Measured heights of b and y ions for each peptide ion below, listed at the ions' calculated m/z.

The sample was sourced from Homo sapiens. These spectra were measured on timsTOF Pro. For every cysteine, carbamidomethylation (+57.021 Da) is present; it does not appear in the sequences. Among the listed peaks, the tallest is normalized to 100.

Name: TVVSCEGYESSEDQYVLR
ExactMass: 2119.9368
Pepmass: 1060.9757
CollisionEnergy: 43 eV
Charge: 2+
masses: [387.224,387.271,550.335,676.297,678.393,733.319,793.420,896.382,922.463,1009.495,1025.424,1096.527,1112.456,1225.570,1388.633,1445.654,1571.617]
heights: [78,84,74,80,100,68,81,95,85,62,95,26,68,96,54,69,55]
label: ["b4","y3","y4","b6","y5","b7","y6","b8","y7","y8","b9","y9","b10","y10","y11","y12","b14"]

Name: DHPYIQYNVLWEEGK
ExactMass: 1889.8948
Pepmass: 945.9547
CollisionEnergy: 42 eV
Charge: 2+
masses: [253.093,462.219,626.293,754.352,761.383,860.451,917.415,974.494,1137.557,1243.611,1378.700,1638.816]
heights: [72,68,38,35,74,100,46,40,47,23,42,35]
label: ["b2","y4","b5","b6","y6","y7","b7","y8","y9","b10","y11","y13"]

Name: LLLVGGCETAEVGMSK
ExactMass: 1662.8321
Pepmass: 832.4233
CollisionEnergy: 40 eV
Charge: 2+
masses: [340.259,422.207,439.328,650.318,713.401,822.403,951.445,1168.497,1225.519,1299.661,1324.587]
heights: [92,79,61,38,46,100,49,19,48,21,8]
label: ["b3","y4","b4","y6","b7","y8","y9","y11","y12","b13","y13"]

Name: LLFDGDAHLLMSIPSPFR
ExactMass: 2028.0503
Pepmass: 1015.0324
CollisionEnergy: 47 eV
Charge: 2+
masses: [322.187,374.244,419.240,603.325,661.319,716.409,732.356,803.441,869.415,934.482,982.499,1047.566,1095.583,1160.650,1226.624,1297.708,1426.740,1540.794]
heights: [41,92,35,100,60,58,18,43,52,58,52,37,48,33,62,33,86,37]
label: ["y2","b3","y3","y5","b6","y6","b7","y7","b8","y8","b9","y9","b10","y10","b11","y11","b13","y14"]

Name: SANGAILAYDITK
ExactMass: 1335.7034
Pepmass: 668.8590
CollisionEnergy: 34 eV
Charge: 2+
masses: [639.335,710.372,823.456,936.540,1007.577]
heights: [59,60,100,81,27]
label: ["y5","y6","y7","y8","y9"]

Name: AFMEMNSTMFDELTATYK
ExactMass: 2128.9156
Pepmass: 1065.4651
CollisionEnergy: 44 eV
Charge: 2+
masses: [219.113,411.224,479.196,482.261,583.309,610.236,724.279,912.359,940.462,1043.400,1087.531,1218.571,1319.619,1520.694]
heights: [88,21,100,15,38,33,38,23,36,44,52,34,54,16]
label: ["b2","y3","b4","y4","y5","b5","b6","b8","y8","b9","y9","y10","y11","y13"]

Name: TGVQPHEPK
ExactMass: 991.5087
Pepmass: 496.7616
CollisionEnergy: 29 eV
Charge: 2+
masses: [373.208,510.267,607.320,620.315,735.378,749.358,834.447,846.410,891.468]
heights: [7,62,89,65,67,51,25,100,49]
label: ["y3","y4","y5","b6","y6","b7","y7","b8","y8"]

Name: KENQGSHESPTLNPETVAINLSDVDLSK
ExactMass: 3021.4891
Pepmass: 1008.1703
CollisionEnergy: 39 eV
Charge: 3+
masses: [462.256,654.813,676.351,711.834,763.383,781.359,800.925,824.882,875.406,876.467,910.401,924.940,960.458,990.510,997.433,1017.000,1074.022,1103.594,1130.564,1174.631,1273.700,1281.128,1374.747,1600.843]
heights: [57,60,46,100,13,39,36,87,58,46,37,51,48,50,35,52,71,12,96,72,39,11,8,29]
label: ["y4","b12++","y6","b13++","y7","b7","y15++","b15++","b16++","y8","b8","b17++","b18++","y9","b9","b19++","b20++","y10","b21++","y11","y12","b24++","y13","y15"]

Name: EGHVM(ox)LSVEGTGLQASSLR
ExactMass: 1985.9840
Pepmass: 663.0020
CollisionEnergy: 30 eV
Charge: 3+
masses: [499.734,607.280,661.363,663.822,774.447,832.438,989.537,998.461]
heights: [48,31,100,53,40,16,26,6]
label: ["b9++","b12++","y6","b13++","y7","y16++","y10","b9"]

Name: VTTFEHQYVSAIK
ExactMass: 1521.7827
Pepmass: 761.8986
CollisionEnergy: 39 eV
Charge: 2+
masses: [302.171,418.266,517.334,578.282,680.398,715.341,808.456,843.400,945.515,1006.463,1074.558,1105.531,1192.563,1221.626,1263.600]
heights: [100,34,74,70,60,47,80,44,45,20,47,22,50,72,62]
label: ["b3","y4","y5","b5","y6","b6","y7","b7","y8","b8","y9","b9","b10","y10","b11"]